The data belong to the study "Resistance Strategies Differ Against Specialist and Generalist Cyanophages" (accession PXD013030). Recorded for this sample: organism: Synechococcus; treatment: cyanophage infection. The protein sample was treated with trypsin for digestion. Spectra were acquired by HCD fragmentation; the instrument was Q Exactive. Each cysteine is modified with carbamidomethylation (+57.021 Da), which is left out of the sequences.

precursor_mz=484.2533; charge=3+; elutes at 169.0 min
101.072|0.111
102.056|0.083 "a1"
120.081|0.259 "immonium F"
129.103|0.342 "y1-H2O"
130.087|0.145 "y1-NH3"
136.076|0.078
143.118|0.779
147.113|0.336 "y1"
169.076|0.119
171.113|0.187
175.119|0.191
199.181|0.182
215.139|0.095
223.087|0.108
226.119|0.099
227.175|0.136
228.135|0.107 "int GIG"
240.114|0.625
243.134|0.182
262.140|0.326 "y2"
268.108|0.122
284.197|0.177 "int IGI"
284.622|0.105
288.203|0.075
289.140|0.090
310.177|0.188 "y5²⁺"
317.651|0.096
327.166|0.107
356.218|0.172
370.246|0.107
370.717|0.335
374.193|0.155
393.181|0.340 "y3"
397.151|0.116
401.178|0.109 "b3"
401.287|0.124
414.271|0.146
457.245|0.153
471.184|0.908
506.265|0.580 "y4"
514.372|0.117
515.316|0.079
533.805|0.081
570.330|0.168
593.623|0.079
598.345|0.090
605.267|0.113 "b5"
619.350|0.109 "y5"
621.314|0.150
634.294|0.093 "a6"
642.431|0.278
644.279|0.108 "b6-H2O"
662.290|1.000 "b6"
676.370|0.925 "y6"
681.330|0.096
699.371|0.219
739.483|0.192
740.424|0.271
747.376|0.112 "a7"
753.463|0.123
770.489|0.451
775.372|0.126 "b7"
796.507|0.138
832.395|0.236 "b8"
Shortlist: {"ERN[Deamidated]GFGIGILMDK": 0.95}
Elemental formula: C63H103N17O20S
Calculated mass: 1449.7286 Da
Error: +6.5 ppm
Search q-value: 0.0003
Precursor neutral mass: 1449.738 Da
Stretches of unproven order: E1-N3, G4-F5